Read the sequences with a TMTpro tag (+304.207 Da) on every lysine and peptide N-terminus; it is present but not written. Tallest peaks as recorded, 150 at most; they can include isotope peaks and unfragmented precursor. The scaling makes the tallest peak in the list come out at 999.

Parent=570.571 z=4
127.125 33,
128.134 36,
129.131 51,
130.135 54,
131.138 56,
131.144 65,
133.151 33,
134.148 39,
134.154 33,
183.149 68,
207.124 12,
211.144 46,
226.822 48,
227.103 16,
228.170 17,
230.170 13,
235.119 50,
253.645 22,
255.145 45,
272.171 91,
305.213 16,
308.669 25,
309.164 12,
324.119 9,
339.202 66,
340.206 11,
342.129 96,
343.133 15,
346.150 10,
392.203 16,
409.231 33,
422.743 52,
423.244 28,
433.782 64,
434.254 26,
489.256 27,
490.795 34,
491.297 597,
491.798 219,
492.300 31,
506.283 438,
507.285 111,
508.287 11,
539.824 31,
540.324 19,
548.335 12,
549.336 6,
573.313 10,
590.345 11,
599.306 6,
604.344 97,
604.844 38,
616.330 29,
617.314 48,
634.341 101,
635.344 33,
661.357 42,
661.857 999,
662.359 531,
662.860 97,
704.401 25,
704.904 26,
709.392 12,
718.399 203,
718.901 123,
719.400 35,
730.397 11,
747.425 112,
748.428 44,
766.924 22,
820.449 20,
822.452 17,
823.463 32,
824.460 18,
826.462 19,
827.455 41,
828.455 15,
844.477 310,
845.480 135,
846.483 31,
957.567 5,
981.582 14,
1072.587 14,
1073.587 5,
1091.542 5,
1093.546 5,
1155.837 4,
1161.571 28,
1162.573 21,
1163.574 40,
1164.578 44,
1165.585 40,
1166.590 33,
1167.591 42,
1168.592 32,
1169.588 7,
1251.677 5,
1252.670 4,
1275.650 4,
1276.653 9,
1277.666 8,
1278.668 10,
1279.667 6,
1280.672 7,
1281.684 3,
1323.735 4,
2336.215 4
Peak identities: 272.171 -> y2 | 409.231 -> y3 | 506.283 -> y4 | 253.645 -> y4 2+ | 634.341 -> y5 | 747.425 -> y6 | 844.477 -> y7 | 422.743 -> y7 2+ | 957.567 -> y8 | 1072.587 -> y9 | 434.254 -> b1 | 433.782 -> b2 2+ | 981.582 -> b3 | 491.297 -> b3 2+ | 539.824 -> b4 2+ | 604.344 -> b5 2+ | 661.857 -> b6 2+ | 718.399 -> b7 2+ | 766.924 -> b8 2+ | 823.463 -> b9 2+ | 255.145 -> y2-NH3 | 392.203 -> y3-NH3 | 489.256 -> y4-NH3 | 617.314 -> y5-NH3 | 309.164 -> y5-NH3 2+ | 730.397 -> y6-NH3 | 827.455 -> y7-NH3 | 1280.672 -> y11-H2O | 709.392 -> b7-H2O 2+ | 183.149 -> internal-IP-CO | 207.124 -> internal-PH-CO | 211.144 -> internal-IP | 227.103 -> internal-PE | 235.119 -> internal-PH | 324.119 -> internal-DPE-H2O | 339.202 -> internal-PLQ | 342.129 -> internal-DPE | 548.335 -> internal-KD | 573.313 -> internal-PLQPH | 305.213 -> intact tag | 127.125 -> reporter ion | 128.134 -> reporter ion | 129.131 -> reporter ion | 130.135 -> reporter ion | 131.138 -> reporter ion | 131.144 -> reporter ion | 133.151 -> reporter ion | 134.148 -> reporter ion | 134.154 -> reporter ion | 340.206 -> internal-PLQ M+1 | 343.133 -> internal-DPE M+1 | 423.244 -> y7 2+ M+1 | 491.798 -> b3 2+ M+1 | 492.300 -> b3 2+ M+2 | 507.285 -> y4 M+1 | 508.287 -> y4 M+2 | 540.324 -> b4 2+ M+1 | 549.336 -> internal-KD M+1 | 604.844 -> b5 2+ M+1 | 635.344 -> y5 M+1 | 662.359 -> b6 2+ M+1 | 662.860 -> b6 2+ M+2 | 718.901 -> b7 2+ M+1 | 719.400 -> b7 2+ M+2 | 748.428 -> y6 M+1 | 828.455 -> y7-NH3 M+1 | 845.480 -> y7 M+1 | 846.483 -> y7 M+2 | 1073.587 -> y9 M+1 | 1281.684 -> y11-H2O M+1
Possible peptides:
1) EKDPEDIPLQPHPR | near certain
Formula: C89[13C]14H165N23[15N]4O30; Calculated mass: 2278.2567 Da; Explained intensity: 89%; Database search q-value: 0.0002; Neutral mass: 2278.255 Da; Stretches of unproven order: P13-R14

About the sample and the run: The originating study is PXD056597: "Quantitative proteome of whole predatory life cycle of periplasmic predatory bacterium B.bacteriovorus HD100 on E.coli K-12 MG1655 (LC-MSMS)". Sample organism: Bdellovibrio bacteriovorus HD100. Sample details: strain: HD100 and K-12 MG1655; material: cell pellet; genotype: wild type; medium: Ca/HEPES buffer. Enzyme: trypsin. The peptides were measured on Orbitrap Fusion Lumos.